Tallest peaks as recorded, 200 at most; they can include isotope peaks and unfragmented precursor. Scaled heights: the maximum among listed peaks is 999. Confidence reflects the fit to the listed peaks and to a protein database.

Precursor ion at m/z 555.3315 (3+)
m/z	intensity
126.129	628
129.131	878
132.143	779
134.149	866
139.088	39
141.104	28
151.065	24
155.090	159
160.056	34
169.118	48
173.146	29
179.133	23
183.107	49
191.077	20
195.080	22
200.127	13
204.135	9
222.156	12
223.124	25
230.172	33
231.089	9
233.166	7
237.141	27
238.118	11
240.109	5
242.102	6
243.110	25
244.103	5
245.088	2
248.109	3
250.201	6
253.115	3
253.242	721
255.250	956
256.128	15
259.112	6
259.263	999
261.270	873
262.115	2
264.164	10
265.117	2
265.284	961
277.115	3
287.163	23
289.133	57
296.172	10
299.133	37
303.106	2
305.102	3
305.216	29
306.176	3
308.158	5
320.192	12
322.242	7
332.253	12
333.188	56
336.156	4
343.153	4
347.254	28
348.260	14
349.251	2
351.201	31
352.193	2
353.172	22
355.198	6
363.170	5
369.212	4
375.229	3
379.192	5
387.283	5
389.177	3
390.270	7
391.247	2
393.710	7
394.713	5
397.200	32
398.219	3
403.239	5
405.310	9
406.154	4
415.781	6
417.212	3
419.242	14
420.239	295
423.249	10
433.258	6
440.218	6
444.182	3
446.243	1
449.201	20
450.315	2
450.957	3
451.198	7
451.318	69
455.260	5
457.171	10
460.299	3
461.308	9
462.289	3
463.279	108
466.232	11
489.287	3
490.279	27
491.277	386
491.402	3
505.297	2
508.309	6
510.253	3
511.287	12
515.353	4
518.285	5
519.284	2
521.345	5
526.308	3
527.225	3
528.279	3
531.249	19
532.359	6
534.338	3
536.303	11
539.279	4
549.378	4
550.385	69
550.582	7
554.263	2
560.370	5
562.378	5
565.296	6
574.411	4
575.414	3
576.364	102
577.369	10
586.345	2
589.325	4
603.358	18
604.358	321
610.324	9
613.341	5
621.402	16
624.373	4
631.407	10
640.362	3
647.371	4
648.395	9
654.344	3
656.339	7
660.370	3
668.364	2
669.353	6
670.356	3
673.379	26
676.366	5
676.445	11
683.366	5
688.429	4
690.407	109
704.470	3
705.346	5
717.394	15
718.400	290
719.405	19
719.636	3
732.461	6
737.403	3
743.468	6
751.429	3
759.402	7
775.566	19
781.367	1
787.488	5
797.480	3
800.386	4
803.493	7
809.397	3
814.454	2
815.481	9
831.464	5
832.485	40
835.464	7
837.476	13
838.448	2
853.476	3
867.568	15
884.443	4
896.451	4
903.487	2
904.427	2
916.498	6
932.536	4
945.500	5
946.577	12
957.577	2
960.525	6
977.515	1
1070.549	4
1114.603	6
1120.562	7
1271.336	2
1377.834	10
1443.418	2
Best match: [TMTpro]-DALNIET[Dehydrated]AVK[TMTpro], 0.60; [TMTpro]-DALNIE[Dehydrated]TAVK[TMTpro], 0.25
Observed mass: 1662.973 Da
Ions assigned, taking the likeliest candidate: 129.13 [reporter ion], 134.15 [reporter ion], 132.14 [reporter ion], 126.13 [reporter ion], 491.28 [b2], 604.36 [b3], 420.24 [b1], 718.40 [b4], 690.41 [a4], 463.28 [a2], 576.36 [a3], 550.39 [y2], 451.32 [y1], 719.41 [b4 M+1], 946.58 [y6], 577.37 [a3 M+1], 815.48 [y5-H2O], 1114.60 [b8], 960.53 [b6], 932.54 [a6], 586.35 [b3-H2O], 814.45 [b5-NH3]

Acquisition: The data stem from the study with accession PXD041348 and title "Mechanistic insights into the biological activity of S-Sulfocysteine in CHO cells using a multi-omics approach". Species: Cricetulus griseus. Sample details: run type: fraction series; strain: CHO-K1 GS; material: cells; extract: tryptic peptides, high pH reversed-phase fraction; fraction: fraction 3. Digested with trypsin. What were the spectra measured on? timsTOF Pro.